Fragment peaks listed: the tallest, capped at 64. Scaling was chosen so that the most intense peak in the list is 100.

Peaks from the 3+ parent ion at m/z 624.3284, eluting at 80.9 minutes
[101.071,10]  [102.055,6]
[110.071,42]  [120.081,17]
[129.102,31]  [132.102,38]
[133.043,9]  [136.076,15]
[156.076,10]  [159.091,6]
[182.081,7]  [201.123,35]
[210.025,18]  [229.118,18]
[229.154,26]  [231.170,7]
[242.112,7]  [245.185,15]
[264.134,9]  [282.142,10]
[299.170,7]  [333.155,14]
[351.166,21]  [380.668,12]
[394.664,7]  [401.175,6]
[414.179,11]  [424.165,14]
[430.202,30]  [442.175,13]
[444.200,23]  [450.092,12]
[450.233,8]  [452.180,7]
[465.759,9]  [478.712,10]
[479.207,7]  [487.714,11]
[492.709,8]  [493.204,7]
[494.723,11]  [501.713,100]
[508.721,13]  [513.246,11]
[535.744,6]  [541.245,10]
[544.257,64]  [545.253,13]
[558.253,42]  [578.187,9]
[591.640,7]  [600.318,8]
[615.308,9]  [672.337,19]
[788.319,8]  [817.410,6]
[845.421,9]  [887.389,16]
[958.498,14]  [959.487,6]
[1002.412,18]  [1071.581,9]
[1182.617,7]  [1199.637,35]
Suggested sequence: TSAGQASKNIIQPPSC[Carbamidomethyl]VL
Confidence in the match: 0.90
Modified residues: carbamidomethylation on C16
Elemental formula: C79H135N23O27S
Calculated mass: 1869.9618 Da
Cleavages seen: 6 of 17
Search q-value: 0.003
Protein match: Heterogeneous nuclear ribonucleoprotein L-like (HNRNPLL, Q8WVV9)
Species: Homo sapiens
Assignments: immonium Q 101.071; y1 132.102; immonium C(cam) 133.043; y2 231.170; b3-H2O 242.112; b12^2 600.318; y6 672.337; b9 845.421; b10 958.498; b11 1071.581; b12-NH3 1182.617; b12 1199.637

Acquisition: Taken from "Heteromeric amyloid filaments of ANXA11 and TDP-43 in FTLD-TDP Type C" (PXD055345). The origin of the sample is Homo sapiens. Sarkosyl-insoluble filaments were extracted from cortex of individuals with FTLD-TDP Type C and analysed by chymotryptic peptide mass spectrometry. The aim was to identify the proteins that make up the filaments, including ANXA11 together with TDP-43. Runs are STAGE-tip peptide fractions from two individuals. The sample: material: prefrontal cortex, sarkosyl-insoluble filament extract; clinical group: FTLD-TDP type C; extract: sarkosyl-insoluble, chymotrypsin digest; fraction: 4. The protein sample was treated with chymotrypsin for digestion. Note that the data were acquired on Q Exactive Plus with HCD fragmentation.